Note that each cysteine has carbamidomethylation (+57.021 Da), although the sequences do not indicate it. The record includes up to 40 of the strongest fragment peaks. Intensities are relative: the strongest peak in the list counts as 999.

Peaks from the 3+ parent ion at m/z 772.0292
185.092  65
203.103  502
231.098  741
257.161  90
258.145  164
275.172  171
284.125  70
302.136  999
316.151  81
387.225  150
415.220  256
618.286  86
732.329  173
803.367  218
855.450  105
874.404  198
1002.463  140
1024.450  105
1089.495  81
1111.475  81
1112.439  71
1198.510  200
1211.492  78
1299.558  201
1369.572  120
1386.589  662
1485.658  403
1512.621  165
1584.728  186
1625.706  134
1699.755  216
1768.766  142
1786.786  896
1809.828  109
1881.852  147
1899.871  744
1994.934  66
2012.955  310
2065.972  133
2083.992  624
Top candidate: none found
Precursor neutral mass: 2313.066 Da

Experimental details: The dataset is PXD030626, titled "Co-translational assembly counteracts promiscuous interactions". Sample: Saccharomyces cerevisiae. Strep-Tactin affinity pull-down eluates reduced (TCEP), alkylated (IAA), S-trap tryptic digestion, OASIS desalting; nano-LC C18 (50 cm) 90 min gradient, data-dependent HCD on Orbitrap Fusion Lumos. Recorded for this sample: material: affinity pull-down eluate. Digestion: trypsin. MS/MS acquired on Orbitrap Fusion Lumos. Where isotope peaks gave a fragment's charge, it was converted to its singly charged m/z.